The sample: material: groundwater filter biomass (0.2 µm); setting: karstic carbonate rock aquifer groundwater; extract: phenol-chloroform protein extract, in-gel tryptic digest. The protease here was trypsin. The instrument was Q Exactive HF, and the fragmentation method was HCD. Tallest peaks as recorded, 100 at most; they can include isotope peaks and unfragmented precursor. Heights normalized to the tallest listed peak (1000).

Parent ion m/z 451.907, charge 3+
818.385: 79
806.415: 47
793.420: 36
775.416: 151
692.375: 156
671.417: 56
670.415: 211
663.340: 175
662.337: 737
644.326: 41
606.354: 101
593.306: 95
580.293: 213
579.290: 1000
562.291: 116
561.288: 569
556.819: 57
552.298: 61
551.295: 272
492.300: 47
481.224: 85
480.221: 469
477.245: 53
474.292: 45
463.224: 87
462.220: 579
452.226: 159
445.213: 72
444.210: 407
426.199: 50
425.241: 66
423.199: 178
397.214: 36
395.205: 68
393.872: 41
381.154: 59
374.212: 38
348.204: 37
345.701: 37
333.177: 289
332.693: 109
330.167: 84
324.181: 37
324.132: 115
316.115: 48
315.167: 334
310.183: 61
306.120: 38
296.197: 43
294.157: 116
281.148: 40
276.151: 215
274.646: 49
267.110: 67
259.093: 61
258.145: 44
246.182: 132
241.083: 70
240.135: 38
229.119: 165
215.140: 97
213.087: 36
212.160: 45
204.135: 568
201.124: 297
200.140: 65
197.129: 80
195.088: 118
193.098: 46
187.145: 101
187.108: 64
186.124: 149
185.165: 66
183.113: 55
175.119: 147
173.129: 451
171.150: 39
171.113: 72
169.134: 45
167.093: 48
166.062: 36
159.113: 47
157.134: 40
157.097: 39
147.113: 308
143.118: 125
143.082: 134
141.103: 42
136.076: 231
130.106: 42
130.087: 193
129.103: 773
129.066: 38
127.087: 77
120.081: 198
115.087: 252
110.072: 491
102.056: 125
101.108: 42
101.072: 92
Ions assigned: y1 +K at 147.113 | y2 +G at 204.135 | y5 +EEV at 561.288 | y5++ at 281.148 | y6 +T at 662.337 | y7 +L at 775.416 | b6 at 579.290 | b7 +L at 692.375 | b8 +T at 793.420 | b8++ at 397.214 | y1-H2O at 129.103 | y1-NH3 at 130.087 | y2-H2O at 186.124 | y2-NH3 at 187.108 | y6-H2O at 644.326 | a6 at 551.295 | immonium K at 101.108 | immonium E at 102.056 | immonium H at 110.072 | y1-H2O isotope at 130.106 | a6 isotope at 552.298 | y5 isotope at 562.291 | b6 isotope at 580.293 | y6 isotope at 663.340
Assignment: GDGIVHLTEEVGK
How sure: 0.25
Could also be: GDGIVHTLEEVGK [0.10]
Two adjacent residues could be the other way round.
Observed mass: 1352.699 Da